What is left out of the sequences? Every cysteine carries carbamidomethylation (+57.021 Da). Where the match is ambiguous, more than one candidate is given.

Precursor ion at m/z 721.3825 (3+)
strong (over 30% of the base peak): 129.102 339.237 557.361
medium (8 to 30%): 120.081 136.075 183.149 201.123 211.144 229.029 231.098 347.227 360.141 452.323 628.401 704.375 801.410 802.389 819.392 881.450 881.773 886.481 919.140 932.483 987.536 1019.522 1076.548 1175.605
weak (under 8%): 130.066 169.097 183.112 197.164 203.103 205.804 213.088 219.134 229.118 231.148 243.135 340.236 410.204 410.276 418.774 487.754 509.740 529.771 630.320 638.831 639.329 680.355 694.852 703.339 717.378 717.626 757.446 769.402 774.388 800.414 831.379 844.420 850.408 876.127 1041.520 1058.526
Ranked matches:
1) KVFSNGADLSGVTEEAPLKLS [0.99]
Modified residues: none
Molecular formula: C95H156N24O33
Mass error: -0.5 ppm
Intensity explained: 47%
From protein: Alpha-1-antitrypsin (SERPINA1, P01009)
Neutral mass: 2161.126 Da
Order taken from the database: K1-A7, P17-L18, L20-S21
Ions assigned:
219.134 → y2
347.227 → y3
557.361 → y5
628.401 → y6
757.446 → y7
886.481 → y8
987.536 → y9
704.375 → b7
819.392 → b8
410.204 → b8 2+
932.483 → b9
1019.522 → b10
1076.548 → b11
1175.605 → b12
638.831 → b13 2+
201.123 → y2-H2O
211.144 → b2-NH3
1058.526 → b11-H2O
529.771 → b11-H2O 2+
630.320 → b13-NH3 2+
339.237 → PLK internal
360.141 → TEE internal
410.276 → APLK internal
452.323 → PLKL internal
120.081 → immonium F
639.329 → b13 2+ M+1

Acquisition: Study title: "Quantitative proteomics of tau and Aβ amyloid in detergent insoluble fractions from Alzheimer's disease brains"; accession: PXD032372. Taxonomy: Homo sapiens. Conditions of this sample: material: frontal cortex; clinical group: Alzheimer's disease. Cleaved with Lys-N. The peptide ions were fragmented by HCD; the mass spectrometer was Orbitrap Eclipse.